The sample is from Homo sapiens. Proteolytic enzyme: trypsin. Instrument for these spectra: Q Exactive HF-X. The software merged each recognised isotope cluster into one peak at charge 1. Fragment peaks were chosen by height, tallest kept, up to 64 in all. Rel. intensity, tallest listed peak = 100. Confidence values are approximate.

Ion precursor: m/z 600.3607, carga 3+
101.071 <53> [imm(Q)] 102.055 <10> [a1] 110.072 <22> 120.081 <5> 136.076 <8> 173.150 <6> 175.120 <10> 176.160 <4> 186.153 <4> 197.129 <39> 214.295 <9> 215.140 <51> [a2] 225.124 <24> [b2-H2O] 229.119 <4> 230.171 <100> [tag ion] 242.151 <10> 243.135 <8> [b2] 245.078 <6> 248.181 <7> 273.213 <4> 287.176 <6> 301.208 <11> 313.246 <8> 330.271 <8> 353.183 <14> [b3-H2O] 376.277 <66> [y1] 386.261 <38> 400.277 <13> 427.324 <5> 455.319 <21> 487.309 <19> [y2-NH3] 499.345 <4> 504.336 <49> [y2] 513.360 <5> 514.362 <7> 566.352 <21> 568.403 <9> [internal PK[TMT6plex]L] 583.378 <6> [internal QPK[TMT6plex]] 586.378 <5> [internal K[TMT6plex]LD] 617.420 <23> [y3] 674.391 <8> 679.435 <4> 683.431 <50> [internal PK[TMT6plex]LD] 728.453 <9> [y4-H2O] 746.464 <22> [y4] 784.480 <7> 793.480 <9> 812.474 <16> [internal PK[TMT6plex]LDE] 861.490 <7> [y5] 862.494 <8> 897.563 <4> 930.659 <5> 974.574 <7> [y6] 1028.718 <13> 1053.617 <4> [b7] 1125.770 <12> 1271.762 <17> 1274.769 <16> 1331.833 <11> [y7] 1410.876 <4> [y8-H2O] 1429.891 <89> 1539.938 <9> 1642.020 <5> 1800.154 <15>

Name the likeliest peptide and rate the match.
1) ELQPK[TMT6plex]LDELQK[TMT6plex] - almost certain